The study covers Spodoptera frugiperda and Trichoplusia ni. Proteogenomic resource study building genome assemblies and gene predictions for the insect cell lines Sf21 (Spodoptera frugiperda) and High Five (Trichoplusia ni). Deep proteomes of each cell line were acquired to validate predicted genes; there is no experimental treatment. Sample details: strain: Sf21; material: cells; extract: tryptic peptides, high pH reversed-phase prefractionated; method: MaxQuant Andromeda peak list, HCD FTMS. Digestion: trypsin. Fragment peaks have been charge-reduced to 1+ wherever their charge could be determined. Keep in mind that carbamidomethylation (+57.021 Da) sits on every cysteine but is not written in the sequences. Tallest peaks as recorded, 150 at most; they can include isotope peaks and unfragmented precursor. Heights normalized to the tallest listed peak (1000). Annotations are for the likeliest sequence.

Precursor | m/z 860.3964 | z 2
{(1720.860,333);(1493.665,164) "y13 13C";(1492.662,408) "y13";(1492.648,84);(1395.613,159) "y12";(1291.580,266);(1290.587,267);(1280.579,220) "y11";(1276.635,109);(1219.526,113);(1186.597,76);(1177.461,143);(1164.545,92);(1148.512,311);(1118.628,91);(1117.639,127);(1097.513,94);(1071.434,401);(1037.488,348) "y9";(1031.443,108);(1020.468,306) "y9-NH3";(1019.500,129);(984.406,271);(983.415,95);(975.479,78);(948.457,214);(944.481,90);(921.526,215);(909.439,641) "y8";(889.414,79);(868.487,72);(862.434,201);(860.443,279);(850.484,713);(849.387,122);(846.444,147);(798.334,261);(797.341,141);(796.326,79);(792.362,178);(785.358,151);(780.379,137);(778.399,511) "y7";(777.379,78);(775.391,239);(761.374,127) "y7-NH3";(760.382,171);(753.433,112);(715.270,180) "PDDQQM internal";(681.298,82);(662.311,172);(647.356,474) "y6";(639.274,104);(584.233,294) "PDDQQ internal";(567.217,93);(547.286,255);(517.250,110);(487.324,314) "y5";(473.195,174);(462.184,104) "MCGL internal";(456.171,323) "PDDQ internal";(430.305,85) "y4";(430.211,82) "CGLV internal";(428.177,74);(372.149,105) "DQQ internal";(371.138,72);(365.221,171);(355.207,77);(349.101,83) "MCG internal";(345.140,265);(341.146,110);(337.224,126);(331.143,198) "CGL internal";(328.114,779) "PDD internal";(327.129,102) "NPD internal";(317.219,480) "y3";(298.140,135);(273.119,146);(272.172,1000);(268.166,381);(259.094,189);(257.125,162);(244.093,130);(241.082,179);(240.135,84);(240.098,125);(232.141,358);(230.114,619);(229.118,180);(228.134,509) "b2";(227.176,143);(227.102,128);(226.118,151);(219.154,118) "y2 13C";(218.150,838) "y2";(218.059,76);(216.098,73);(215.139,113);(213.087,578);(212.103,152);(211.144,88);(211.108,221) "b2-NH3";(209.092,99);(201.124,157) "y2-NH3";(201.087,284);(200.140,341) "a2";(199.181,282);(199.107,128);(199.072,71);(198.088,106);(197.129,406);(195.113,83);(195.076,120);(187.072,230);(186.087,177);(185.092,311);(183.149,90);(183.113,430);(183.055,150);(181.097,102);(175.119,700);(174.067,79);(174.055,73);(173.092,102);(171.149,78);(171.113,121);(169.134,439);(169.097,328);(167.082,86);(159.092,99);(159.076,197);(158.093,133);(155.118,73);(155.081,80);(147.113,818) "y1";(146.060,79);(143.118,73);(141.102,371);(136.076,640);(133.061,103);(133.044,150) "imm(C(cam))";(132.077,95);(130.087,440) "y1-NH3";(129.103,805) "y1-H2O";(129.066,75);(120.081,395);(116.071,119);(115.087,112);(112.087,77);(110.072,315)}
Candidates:
1. INPDDQQMMCGLVAK 99%
Elemental formula: C70H118N20O24S3
Theoretical neutral mass: 1718.7790 Da
Share of listed intensity explained: 33%
Neutral mass: 1718.778 Da
Residues the ladder does not order: I1-N2, D5-Q6